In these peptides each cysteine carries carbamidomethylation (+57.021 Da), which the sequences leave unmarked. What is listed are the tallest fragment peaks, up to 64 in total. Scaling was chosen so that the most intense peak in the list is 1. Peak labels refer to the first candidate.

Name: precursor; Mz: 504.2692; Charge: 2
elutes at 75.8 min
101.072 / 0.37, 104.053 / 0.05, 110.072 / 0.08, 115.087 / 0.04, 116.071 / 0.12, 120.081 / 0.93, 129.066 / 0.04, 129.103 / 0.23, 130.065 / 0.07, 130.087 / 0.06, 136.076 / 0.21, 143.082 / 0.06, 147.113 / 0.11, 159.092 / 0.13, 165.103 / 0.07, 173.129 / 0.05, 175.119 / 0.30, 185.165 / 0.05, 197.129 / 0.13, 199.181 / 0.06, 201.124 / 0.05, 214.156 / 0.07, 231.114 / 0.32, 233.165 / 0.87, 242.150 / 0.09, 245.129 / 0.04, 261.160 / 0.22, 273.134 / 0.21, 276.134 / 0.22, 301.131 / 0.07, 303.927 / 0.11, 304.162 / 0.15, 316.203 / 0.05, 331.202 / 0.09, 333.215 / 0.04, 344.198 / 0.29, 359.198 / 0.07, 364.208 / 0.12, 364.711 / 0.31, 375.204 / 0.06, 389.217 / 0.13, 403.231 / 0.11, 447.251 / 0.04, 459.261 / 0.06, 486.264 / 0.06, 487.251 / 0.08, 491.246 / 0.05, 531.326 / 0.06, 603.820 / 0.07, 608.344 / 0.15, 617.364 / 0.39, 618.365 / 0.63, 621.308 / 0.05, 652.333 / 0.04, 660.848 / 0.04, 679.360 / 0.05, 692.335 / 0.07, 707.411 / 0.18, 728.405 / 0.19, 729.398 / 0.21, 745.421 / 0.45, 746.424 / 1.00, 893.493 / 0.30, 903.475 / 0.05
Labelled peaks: 147.113 (y1 +K), 333.215 (y3 +VS), 608.344 (y5 +FQ), 707.411 (y6 +V), 893.493 (y7 +W), 447.251 (y7(2+)), 301.131 (b2 +NW), 129.103 (y1-18), 130.087 (y1-17), 273.134 (a2), 375.204 (internal-VFQ), 101.072 (Q immonium), 120.081 (F immonium), 159.092 (W immonium)
Ranking:
#1 NWVFQVSK (high, 99%)
Molecular formula: C48H70N12O12
Monoisotopic mass: 1006.5236 Da
Precursor error: +0.2 ppm
Bonds covered: 5 of 7
Protein match: E3 ubiquitin-protein ligase HECTD1 (Hectd1, Q69ZR2)
Species: Mus musculus
Precursor neutral mass: 1006.524 Da
Order not shown by the fragments: F4-Q5, V6-S7

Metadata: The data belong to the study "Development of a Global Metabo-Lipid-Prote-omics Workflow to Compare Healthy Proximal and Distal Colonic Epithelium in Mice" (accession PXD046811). Sample source (organism): Mus musculus. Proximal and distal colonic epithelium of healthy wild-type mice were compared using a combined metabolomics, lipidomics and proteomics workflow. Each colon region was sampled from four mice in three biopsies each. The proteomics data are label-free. Conditions of this sample: genotype: wild type; health: healthy. The enzyme used for digestion was trypsin. Spectra were recorded on Q Exactive HF-X using HCD fragmentation.